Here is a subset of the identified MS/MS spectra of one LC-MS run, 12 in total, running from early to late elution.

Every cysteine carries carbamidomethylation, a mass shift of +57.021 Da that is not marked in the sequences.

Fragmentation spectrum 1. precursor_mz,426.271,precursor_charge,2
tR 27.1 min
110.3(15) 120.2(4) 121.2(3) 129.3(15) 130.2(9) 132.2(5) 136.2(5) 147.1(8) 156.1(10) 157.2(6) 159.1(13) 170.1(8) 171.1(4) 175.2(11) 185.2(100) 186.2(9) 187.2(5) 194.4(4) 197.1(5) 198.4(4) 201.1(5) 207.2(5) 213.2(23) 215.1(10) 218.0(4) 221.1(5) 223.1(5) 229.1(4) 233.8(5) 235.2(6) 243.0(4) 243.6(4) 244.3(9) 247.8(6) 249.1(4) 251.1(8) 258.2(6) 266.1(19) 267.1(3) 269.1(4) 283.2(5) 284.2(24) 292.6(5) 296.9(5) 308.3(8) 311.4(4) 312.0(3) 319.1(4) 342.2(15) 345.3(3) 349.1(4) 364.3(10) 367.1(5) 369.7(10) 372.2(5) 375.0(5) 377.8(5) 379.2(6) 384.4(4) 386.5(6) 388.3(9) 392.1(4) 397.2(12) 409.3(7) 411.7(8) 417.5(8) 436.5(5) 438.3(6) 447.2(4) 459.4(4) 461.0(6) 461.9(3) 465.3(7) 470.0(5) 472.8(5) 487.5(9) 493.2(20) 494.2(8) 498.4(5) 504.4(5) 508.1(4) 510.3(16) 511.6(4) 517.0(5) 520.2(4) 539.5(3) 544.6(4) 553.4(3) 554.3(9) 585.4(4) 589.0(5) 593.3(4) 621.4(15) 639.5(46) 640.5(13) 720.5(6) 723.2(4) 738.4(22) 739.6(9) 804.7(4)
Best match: IVEILHK (prob. 99%)
Fragment assignments: a2 at 185.2 | y5 at 639.5 | y2 at 284.2 | b2 at 213.2 | y6 at 738.4 | y2-H2O at 266.1 | y4 at 510.3 | y5-H2O at 621.4 | b3 at 342.2 | y5 M+1 at 640.5 | y3 at 397.2 | y6++ at 369.7 | y1 at 147.1 | y3-H2O at 379.2 | y6-H2O at 720.5

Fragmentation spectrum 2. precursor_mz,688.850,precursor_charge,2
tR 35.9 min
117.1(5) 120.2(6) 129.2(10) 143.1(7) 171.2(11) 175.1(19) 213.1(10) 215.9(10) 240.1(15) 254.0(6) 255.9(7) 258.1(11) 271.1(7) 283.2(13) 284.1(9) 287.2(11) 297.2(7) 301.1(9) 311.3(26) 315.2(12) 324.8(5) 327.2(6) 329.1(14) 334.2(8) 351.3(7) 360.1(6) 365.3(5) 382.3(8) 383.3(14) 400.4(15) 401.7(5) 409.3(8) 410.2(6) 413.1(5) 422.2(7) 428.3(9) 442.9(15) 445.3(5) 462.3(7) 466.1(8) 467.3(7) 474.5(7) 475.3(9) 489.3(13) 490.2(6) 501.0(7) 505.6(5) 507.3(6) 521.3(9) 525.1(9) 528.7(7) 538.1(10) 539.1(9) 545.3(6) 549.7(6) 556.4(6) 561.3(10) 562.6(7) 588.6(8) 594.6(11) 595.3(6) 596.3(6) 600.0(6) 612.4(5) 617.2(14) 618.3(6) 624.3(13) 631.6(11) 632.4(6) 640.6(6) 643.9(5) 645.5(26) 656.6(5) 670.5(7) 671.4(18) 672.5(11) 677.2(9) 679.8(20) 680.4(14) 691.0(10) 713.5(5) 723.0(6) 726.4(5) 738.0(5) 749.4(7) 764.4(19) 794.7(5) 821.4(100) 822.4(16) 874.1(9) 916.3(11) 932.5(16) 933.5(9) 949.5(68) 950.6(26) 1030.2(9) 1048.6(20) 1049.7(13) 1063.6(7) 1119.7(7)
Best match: LGSAVQGFQEGQR (prob. 99%)
Fragment assignments: y7 at 821.4 | y8 at 949.5 | y8 M+1 at 950.6 | b4-H2O at 311.3 | y9 at 1048.6 | precursor-H2O++ at 679.8 | y1 at 175.1 | y6 at 764.4 | y7 M+1 at 822.4 | y8-NH3 at 932.5 | b3-H2O at 240.1 | b4 at 329.1 | y5 at 617.2 | y9 M+1 at 1049.7 | y4 at 489.3 | b3 at 258.1 | b2 at 171.2 | y8-NH3 M+1 at 933.5 | y8++ at 475.3 | y9++ at 525.1 | b5 at 428.3 | y10 at 1119.7 | a2 at 143.1 | y5 M+1 at 618.3 | immonium F at 120.2 | b6 at 556.4 | y4 M+1 at 490.2 | y3 at 360.1

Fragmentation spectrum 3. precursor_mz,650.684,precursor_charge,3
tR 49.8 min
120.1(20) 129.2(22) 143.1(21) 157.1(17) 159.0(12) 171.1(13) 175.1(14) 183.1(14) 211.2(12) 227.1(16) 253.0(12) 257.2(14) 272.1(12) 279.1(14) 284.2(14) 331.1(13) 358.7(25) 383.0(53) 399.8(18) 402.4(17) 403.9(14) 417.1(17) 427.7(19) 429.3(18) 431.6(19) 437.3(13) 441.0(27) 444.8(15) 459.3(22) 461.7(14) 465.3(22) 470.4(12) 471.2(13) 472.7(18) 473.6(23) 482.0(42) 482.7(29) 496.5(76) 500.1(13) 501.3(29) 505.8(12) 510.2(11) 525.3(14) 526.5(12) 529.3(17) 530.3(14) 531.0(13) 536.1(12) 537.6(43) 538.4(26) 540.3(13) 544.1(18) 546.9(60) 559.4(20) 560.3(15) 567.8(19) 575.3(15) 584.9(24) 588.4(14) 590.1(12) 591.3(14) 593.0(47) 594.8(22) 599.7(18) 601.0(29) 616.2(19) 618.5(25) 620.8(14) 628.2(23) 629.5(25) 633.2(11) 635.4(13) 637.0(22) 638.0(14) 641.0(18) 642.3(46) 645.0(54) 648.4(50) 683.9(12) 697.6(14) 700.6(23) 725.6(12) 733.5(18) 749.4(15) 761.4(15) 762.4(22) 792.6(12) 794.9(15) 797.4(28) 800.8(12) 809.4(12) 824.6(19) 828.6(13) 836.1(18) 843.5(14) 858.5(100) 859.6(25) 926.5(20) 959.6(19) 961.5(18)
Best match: HKVHFDNLTPLFPTQR (prob. 99%)
Fragment assignments: y7 at 858.5 | b8++ at 496.5 | b9++ at 546.9 | precursor-H2O+++ at 645.0 | b6++ at 383.0 | y5 at 648.4 | b15+++ at 593.0 | y4 at 501.3 | y7 M+1 at 859.6 | immonium F at 120.1 | y8 at 959.6 | b14++ at 824.6 | y6 at 761.4 | y1 at 175.1

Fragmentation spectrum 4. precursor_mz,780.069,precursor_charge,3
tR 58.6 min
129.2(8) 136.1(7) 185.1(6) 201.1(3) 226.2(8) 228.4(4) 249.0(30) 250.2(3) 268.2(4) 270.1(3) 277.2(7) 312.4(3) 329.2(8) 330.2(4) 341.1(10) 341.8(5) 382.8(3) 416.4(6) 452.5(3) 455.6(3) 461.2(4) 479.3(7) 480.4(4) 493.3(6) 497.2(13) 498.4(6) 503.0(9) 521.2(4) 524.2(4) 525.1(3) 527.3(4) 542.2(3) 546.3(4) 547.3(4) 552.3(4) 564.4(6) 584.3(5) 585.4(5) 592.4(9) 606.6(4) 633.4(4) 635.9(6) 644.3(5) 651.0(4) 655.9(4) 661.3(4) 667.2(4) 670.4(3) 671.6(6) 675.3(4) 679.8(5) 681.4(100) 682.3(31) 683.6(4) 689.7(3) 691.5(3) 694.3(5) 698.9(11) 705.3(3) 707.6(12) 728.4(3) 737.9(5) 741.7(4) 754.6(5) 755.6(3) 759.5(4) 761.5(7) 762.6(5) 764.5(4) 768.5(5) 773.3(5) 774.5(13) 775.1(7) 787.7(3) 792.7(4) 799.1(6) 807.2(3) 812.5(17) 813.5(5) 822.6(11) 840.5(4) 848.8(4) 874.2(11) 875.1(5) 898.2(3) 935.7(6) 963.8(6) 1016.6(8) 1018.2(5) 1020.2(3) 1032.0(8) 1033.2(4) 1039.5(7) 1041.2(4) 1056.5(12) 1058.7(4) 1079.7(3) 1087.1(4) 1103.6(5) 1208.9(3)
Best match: YITDVPKPAEGAGGGLMPSPAPGR (prob. 99%)
Fragment assignments: y7 at 681.4 | y7 M+1 at 682.3 | y5++ or a2 at 249.0 | y8 at 812.5 | y5 at 497.2 | b15++ at 707.6 | y19++ at 874.2 | y7++ at 341.1 | b5 at 592.4 | y22++ at 1032.0 | y3 at 329.2 | y17++ at 761.5 | b2 at 277.2 | y11 at 1039.5 | y5-H2O at 479.3 | b4 at 493.3 | y8 M+1 at 813.5

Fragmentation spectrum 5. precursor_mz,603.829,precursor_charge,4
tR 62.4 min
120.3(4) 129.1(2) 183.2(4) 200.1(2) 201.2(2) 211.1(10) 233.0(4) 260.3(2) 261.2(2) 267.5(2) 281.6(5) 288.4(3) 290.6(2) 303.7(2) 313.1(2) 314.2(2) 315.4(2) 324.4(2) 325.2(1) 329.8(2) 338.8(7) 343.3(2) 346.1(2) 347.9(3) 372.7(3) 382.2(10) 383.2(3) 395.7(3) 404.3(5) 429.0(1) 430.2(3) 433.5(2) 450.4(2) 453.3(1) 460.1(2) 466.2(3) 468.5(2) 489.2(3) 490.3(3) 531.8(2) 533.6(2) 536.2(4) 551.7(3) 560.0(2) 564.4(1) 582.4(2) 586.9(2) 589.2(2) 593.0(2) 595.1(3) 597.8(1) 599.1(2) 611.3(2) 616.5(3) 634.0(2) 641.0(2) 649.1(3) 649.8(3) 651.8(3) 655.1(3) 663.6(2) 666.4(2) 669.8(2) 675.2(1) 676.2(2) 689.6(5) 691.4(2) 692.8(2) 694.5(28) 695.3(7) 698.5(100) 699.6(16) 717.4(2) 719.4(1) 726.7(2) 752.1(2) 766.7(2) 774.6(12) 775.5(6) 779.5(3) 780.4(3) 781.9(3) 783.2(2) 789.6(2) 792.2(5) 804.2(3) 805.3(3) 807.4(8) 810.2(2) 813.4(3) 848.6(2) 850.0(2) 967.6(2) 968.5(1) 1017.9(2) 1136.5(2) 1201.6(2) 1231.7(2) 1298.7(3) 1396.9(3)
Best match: RGPAPTNLPIPPYAFESDTKIK (prob. 99%)
Fragment assignments: y12++ at 698.5 | b7 at 694.5 | b4 at 382.2 | b8 at 807.4 | b7 M+1 at 695.3 | b8++ at 404.3 | y11 at 1298.7 | y11++ at 649.8 | b4 M+1 at 383.2 | y4 at 489.2 | y2 at 260.3 | y10 at 1201.6

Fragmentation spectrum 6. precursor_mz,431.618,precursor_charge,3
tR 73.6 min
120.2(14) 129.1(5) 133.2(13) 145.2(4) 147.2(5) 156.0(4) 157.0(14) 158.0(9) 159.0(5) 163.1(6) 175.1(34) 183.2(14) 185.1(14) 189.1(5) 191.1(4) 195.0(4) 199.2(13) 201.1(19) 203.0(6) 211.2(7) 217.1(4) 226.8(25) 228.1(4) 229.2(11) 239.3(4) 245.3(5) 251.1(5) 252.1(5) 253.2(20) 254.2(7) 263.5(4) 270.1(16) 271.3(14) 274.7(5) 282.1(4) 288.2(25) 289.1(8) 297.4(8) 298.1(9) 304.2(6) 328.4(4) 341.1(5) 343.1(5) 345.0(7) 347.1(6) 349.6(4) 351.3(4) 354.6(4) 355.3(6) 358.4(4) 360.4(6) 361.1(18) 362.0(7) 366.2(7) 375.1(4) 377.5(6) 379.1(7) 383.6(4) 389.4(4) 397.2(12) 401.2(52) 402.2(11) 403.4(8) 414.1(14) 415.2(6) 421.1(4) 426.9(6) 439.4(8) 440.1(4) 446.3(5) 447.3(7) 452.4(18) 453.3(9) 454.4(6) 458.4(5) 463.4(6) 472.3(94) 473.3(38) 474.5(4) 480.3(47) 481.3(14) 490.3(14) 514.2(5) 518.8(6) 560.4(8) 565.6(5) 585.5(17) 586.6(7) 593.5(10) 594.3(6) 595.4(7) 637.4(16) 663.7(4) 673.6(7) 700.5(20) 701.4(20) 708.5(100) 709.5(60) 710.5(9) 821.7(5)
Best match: IRPILDIAILR (prob. 99%)
Fragment assignments: b6 at 708.5 | y4 at 472.3 | b6 M+1 at 709.5 | y3 at 401.2 | b4 at 480.3 | y4 M+1 at 473.3 | y1 at 175.1 | y2 at 288.2 | b2-NH3 at 253.2 | y6 at 700.5 | y5 at 585.5 | b2 at 270.1 | b4 M+1 at 481.3 | y3 M+1 at 402.2 | b5 at 593.5 | y5 M+1 at 586.6

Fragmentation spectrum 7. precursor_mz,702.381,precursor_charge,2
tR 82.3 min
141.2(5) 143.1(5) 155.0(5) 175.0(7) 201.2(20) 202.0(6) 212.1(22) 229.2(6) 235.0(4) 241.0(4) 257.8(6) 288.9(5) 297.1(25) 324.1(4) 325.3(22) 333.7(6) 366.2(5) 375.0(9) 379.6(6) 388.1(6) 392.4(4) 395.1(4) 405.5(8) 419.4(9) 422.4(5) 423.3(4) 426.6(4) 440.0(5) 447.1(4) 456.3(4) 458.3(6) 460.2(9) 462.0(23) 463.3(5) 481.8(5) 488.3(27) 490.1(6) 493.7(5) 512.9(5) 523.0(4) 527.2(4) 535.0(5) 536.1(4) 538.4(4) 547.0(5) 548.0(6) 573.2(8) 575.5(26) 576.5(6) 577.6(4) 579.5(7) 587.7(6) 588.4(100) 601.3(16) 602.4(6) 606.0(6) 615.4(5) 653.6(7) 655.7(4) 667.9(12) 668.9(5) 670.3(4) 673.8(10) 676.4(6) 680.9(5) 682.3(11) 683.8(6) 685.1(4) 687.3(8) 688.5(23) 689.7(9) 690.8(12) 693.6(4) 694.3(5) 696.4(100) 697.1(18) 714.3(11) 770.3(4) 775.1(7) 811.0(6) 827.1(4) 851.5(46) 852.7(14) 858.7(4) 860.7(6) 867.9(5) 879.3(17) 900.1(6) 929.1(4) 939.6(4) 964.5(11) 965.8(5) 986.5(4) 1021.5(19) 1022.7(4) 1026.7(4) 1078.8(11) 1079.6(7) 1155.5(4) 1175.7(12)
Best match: DLPGGLYIIGTER (prob. 99%)
Fragment assignments: y11++ at 588.4 | y7 at 851.5 | y5 at 575.5 | y6 at 688.5 | y4 at 462.0 | a2 at 201.2 | y9 at 1021.5 | y7 M+1 at 852.7 | y11 at 1175.7 | y10 at 1078.8 | y8 at 964.5 | y10 M+1 at 1079.6 | y5 M+1 at 576.5 | b2 at 229.2 | b5-H2O at 422.4 | y9 M+1 at 1022.7

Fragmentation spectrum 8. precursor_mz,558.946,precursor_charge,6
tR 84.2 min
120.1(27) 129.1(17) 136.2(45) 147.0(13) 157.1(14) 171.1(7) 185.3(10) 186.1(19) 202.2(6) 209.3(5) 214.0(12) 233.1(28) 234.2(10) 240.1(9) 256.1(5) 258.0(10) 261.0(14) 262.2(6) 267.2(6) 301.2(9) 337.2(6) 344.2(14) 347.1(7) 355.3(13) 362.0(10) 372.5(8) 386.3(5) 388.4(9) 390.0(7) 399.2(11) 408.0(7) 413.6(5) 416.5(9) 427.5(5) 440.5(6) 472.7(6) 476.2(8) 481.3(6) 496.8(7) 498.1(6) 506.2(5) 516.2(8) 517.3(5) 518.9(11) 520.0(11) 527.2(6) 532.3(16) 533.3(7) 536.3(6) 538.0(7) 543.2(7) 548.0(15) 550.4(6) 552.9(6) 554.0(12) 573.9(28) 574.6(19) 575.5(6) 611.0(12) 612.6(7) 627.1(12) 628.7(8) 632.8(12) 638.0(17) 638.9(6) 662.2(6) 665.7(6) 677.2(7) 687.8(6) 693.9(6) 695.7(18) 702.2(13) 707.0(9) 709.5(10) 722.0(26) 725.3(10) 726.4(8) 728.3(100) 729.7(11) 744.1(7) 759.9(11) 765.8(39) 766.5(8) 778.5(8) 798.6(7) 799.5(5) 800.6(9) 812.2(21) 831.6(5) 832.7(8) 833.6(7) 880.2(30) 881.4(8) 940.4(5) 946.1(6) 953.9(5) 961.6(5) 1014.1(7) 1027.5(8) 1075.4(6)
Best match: FITMYSNVVLGVEHHAFEEALEHYKEQK (prob. 99%)
Fragment assignments: immonium Y at 136.2 | y19+++ at 765.8 | y14++ at 880.2 | a2 at 233.1 | immonium F at 120.1 | y1-H2O at 129.1 | y4 at 532.3 | b3-H2O at 344.2 | b2 at 261.0 | y1 at 147.0 | y15+++ at 632.8 | b3 at 362.0 | b6-H2O at 725.3 | y4 M+1 at 533.3 | y7 at 961.6

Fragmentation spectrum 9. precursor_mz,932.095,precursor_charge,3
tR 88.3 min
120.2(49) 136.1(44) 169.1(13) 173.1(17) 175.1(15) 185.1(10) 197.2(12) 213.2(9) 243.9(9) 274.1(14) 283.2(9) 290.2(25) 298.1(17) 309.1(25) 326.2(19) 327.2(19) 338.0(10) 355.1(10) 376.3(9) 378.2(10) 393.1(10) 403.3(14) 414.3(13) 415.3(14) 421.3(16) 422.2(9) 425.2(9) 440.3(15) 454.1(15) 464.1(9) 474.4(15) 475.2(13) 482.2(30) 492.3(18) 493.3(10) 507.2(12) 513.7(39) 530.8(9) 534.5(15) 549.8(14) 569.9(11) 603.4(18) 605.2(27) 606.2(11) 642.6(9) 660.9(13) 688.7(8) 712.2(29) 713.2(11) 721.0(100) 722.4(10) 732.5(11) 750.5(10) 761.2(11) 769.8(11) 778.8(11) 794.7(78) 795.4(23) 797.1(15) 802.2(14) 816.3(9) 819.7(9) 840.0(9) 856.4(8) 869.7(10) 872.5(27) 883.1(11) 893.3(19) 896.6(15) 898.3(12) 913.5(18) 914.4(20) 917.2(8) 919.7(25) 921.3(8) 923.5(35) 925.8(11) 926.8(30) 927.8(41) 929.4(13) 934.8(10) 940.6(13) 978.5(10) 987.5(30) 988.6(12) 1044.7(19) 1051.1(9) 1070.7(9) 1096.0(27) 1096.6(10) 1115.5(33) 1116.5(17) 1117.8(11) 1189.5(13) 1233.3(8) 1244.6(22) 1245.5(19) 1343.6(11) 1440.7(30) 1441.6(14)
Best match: ISDAFAPGATIYFPVEQDCTEGSYR (prob. 99%)
Fragment assignments: y12++ at 721.0 | y13++ at 794.7 | immonium F at 120.2 | immonium Y at 136.1 | y15-H2O++ at 923.5 | y9 at 1115.5 | y4 at 482.2 | y8 at 987.5 | y12 at 1440.7 | y7 at 872.5 | y10 at 1244.6 | b11 at 1044.7 | y10 M+1 at 1245.5 | b10-H2O at 913.5 | y9 M+1 at 1116.5 | y1 at 175.1 | b5 at 534.5 | y12 M+1 at 1441.6 | y8 M+1 at 988.6 | y11 at 1343.6 | y3 at 425.2

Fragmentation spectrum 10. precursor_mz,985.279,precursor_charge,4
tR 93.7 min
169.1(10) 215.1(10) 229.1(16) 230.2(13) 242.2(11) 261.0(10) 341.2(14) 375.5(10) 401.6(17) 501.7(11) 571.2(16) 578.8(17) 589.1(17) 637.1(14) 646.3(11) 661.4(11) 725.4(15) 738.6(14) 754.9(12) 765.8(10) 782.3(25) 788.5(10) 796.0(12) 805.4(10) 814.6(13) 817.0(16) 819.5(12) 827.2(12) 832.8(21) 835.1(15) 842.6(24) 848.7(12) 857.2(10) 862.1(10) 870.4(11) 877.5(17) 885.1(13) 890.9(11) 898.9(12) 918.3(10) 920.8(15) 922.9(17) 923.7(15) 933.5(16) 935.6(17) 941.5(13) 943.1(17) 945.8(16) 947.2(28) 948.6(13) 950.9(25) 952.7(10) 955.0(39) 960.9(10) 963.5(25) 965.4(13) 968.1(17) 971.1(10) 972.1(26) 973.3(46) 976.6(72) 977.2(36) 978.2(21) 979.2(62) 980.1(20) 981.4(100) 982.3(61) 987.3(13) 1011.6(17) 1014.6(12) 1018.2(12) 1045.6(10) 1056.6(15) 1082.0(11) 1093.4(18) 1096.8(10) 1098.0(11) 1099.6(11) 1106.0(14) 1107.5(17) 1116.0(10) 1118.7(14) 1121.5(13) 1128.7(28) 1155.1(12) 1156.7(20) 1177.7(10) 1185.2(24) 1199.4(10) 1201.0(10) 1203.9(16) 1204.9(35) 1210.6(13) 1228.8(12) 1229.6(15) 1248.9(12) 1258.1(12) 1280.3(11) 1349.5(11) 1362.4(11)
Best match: AALTENVGLGDKLSLSGTPAFVIGDEILPGAVGVEPM(ox)RK (prob. 90%)
Fragment assignments: y23++ at 1185.2 | b20++ or y18++ at 948.6 | y24++ at 1228.8

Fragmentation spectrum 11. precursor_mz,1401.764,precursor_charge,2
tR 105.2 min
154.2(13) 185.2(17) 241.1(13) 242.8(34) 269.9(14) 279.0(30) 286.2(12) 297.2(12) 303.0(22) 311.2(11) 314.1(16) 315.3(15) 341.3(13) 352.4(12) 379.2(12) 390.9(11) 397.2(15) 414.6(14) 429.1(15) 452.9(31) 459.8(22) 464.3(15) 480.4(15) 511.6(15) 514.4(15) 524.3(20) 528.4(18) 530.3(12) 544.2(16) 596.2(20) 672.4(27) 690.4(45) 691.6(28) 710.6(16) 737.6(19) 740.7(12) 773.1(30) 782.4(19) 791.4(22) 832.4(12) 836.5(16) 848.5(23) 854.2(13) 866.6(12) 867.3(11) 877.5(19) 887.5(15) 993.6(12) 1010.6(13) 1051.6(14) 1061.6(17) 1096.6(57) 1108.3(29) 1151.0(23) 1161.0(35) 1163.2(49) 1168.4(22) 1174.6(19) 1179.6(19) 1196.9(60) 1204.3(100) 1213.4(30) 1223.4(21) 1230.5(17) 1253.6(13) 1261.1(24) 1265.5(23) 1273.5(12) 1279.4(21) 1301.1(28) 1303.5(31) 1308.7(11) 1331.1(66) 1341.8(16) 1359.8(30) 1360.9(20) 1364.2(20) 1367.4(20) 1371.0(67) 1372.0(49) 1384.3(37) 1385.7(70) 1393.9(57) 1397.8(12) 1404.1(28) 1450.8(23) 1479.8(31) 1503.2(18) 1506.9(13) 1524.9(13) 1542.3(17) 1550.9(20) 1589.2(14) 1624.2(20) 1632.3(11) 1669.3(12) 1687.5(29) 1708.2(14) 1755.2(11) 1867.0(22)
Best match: NKAPLWAGVLTTAGNLVFTGTPEGFLK (prob. 99%)
Fragment assignments: y23++ at 1196.9 | y10 at 1096.6 | y6 at 690.4 | y14 at 1479.8 | y6-H2O at 672.4 | y8 at 848.5 | y7 at 791.4 | b5 at 524.3 | y15 at 1550.9 | b3 at 314.1 | b6 at 710.6 | y4 at 464.3 | b17++ at 854.2 | b3-NH3 at 297.2 | a3 at 286.2 | y14++ at 740.7 | y12 at 1308.7

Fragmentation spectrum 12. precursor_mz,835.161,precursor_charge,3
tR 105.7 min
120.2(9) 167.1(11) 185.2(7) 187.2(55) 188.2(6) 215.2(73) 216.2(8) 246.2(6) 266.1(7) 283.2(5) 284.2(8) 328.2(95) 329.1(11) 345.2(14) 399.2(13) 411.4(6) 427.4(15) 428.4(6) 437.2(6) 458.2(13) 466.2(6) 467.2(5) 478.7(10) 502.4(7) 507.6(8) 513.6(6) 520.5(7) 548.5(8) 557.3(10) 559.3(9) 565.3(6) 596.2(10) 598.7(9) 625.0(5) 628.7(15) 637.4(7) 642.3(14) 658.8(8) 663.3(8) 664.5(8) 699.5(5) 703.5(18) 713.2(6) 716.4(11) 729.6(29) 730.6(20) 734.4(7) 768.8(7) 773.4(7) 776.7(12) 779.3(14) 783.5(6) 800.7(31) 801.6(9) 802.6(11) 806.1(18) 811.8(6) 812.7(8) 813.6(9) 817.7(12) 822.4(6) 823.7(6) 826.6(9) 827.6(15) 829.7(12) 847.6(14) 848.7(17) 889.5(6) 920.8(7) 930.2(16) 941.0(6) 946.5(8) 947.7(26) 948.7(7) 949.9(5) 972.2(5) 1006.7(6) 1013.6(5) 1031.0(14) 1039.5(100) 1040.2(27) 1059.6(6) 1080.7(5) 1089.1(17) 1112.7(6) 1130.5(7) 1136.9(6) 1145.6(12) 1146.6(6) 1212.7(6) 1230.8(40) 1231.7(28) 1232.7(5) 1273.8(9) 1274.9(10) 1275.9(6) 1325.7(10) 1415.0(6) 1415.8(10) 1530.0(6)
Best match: TLLVPVTLHDALPSVFATAVLVAR (prob. 99%)
Fragment assignments: y20++ at 1039.5 | b3 at 328.2 | b2 at 215.2 | a2 at 187.2 | y12 at 1230.8 | y8 at 800.7 | y7 at 729.6 | y12 M+1 at 1231.7 | y9 at 947.7 | y21++ at 1089.1 | y6 or b12-H2O++ at 628.7 | b4 at 427.4 | y3 at 345.2 | b15++ at 779.3 | y4 at 458.2 | y22++ at 1145.6 | precursor-H2O+++ at 829.7 | y5 at 557.3 | immonium F at 120.2 | b12 at 1273.8 | y8 M+1 at 801.6 | y9 M+1 at 948.7 | b12++ at 637.4 | y14 at 1415.0 | y2 at 246.2 | y15 at 1530.0 | b4 M+1 at 428.4

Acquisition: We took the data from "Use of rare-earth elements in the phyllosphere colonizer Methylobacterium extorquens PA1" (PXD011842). Organism of origin: Methylorubrum extorquens PA1. Sample details: strain: PA1; material: bacterial cells; setting: in planta (Arabidopsis thaliana phyllosphere). Proteolytic enzyme: trypsin. Acquisition details: instrument Orbitrap Fusion, fragmentation HCD. Fragment tolerance: 0.5 m/z.